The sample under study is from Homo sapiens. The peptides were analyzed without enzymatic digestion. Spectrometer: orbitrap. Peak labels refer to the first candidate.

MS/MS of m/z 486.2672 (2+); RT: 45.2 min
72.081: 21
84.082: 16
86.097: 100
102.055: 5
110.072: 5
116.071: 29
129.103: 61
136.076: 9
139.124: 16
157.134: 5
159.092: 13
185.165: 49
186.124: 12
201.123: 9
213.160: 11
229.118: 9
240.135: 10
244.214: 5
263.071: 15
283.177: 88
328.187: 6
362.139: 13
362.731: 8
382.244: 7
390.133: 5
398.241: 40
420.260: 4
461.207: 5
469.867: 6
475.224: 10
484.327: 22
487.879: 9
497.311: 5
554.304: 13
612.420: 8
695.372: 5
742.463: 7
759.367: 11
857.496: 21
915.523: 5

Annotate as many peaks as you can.
72.081 → immonium V
84.082 → immonium K-NH3
86.097 → immonium L/I
116.071 → y(1)
185.165 → a(2)
186.124 → int GK
213.160 → b(2)
263.071 → int DM[Oxidation]
283.177 → y(3)-H2O
328.187 → b(3)
362.139 → int VDM[Oxidation]
382.244 → int VPGK
398.241 → y(4)
461.207 → int VDM[Oxidation]V
475.224 → b(4)
497.311 → y(5)
695.372 → y(7)-CH4SO
759.367 → y(7)

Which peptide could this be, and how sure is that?
IVDM[Oxidation]VPGKP
Chance of being right: 99%
Competing matches: none close

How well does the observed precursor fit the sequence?
By calculation the m/z is 486.2652, which means an error of +4.2 ppm.